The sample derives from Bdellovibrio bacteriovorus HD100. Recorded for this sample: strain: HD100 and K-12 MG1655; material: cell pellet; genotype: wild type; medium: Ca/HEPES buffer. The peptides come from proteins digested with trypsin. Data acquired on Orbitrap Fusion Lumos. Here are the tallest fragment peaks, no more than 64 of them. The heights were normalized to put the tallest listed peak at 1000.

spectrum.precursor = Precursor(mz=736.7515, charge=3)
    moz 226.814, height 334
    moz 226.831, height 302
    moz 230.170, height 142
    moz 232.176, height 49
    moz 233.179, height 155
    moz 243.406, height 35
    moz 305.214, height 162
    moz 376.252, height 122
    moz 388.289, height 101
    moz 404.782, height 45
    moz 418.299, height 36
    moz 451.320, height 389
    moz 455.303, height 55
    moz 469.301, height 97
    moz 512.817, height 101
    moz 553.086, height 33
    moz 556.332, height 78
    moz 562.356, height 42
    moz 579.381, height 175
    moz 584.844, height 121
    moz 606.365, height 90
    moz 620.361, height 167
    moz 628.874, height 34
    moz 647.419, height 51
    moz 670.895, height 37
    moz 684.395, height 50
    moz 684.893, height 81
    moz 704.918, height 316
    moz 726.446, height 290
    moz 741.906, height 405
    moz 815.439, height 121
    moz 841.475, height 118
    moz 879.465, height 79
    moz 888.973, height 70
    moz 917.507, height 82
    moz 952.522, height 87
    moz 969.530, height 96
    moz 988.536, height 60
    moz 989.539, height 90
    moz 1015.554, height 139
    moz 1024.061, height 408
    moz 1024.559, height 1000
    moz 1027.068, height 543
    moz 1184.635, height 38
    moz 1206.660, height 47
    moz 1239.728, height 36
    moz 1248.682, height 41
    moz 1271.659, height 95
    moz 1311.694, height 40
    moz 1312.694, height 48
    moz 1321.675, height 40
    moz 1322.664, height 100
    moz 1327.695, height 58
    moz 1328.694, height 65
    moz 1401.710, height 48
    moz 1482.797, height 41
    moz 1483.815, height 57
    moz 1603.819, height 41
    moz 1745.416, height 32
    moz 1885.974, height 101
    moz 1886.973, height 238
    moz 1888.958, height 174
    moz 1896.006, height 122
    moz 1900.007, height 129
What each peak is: y1 +K(tmtpro) = 451.320, y2 +Q = 579.381, y3 +F = 726.446, y4 +D = 841.475, y5 +Q = 969.530, y8 +SGA = 1184.635, y9 +S = 1271.659, b1 +(tmtpro)-A = 376.252, b2^2 +K(tmtpro) = 404.782, b3^2 +E = 469.301, b4^2 +S = 512.817, b5^2 +S = 556.332, b6^2 +G = 584.844, b7 +A = 1239.728, b7^2 = 620.361, b8^2 +Q = 684.395, b9 +D = 1482.797, b9^2 = 741.906, b10^2 +F = 815.439, b11^2 +Q = 879.465, y2-NH3 = 562.356, intact tag = 305.214, b8^2 13C = 684.893
Proposed peptide: (tmtpro)-AK(tmtpro)ESSGAQDFQK(tmtpro) - almost certain
Mods: a TMTpro tag on the N-terminus, a TMTpro tag on K2 and a TMTpro tag on K12
Error: -1.9 ppm
Intensity explained: 34%
Backbone bonds with an ion: 11 of 11
Organism: Bdellovibrio bacteriovorus
Observed mass: 2207.233 Da
Stretches of unproven order: none